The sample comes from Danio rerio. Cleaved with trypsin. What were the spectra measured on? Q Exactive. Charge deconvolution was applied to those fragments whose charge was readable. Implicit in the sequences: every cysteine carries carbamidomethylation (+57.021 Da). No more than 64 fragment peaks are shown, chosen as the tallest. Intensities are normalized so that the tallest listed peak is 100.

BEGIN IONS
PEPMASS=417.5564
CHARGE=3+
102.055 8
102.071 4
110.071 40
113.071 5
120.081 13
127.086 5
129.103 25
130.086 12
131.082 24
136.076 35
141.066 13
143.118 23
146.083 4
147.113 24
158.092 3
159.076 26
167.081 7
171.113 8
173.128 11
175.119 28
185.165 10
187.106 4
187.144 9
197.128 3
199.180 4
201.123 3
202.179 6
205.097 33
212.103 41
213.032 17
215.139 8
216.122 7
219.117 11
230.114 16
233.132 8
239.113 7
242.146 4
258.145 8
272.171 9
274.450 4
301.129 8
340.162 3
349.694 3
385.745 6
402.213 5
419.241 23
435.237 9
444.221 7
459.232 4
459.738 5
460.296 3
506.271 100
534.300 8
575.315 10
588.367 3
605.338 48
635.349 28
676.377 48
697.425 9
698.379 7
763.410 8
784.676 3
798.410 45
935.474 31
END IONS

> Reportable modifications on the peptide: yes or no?
No, nothing to report.

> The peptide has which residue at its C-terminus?
R, that is, arginine.

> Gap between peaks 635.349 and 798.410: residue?
Observed 163.061, residue mass 163.063, matched to tyrosine (Y).

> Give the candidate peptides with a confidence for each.
ITTHYTVYPR
Assignment confidence: 99%

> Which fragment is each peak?
immonium H at 110.071, immonium Y at 136.076, y1-NH3 at 158.092, y1 at 175.119, a2 at 187.144, b2-H2O at 197.128, b2 at 215.139, y2 at 272.171, TTH internal at 340.162, y3 at 435.237, y7-H2O 2+ at 459.232, y4 at 534.300, y5 at 635.349, y6 at 798.410, y7 at 935.474

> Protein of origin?
Electron transfer flavoprotein-ubiquinone oxidoreductase (etfdh, Q66I16), residues 42 to 51.

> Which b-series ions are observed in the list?
b2.

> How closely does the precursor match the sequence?
+1.5 ppm, based on a calculated m/z of 417.5558.

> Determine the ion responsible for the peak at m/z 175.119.
The ion y1 gives the peak at m/z 175.119; it corresponds to the last residue (R), charge 1+.